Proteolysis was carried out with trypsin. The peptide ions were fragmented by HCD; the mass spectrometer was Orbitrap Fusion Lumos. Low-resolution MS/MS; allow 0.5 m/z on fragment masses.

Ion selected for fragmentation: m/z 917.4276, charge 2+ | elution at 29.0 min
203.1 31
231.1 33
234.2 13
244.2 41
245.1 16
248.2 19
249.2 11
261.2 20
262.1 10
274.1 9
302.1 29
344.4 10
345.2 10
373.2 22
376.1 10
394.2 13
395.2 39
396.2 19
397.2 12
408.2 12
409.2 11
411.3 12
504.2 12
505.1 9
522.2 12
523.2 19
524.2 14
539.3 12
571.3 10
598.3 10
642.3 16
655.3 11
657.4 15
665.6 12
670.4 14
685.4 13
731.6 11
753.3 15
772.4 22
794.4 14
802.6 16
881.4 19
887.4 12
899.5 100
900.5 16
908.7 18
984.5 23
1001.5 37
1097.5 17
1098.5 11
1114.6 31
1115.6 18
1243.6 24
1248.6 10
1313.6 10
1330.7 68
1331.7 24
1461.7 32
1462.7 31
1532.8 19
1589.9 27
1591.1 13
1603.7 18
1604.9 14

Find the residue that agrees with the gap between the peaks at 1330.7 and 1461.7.
The gap comes to 131.0. The residue that fits is methionine (M), residue mass 131.0.

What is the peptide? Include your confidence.
MVAAMSEINDSSHNISK [99%]

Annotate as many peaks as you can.
y12	1330.7
y9	1001.5
b2	231.1
y13	1461.7
a2	203.1
y13 13C	1462.7
y10	1114.6
b3	302.1
y11	1243.6
y12 13C	1331.7
y9-NH3	984.5
b4	373.2
y7	772.4
y14	1532.8
p-H2O²⁺	908.7
y10 13C	1115.6
y15	1603.7
y15²⁺	802.6
y15 13C	1604.9
y2	234.2
y6	685.4
y8	887.4
b5	504.2
y13²⁺	731.6
y5	598.3
y12-NH3	1313.6
a4	345.2
a3	274.1

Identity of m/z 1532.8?
Ion y14 is the peak at m/z 1532.8: the last 14 residues (AMSEINDSSHNISK), charge 1+.

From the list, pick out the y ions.
y2, y5, y6, y7, y8, y9, y10, y11, y12, y13, y14 and y15.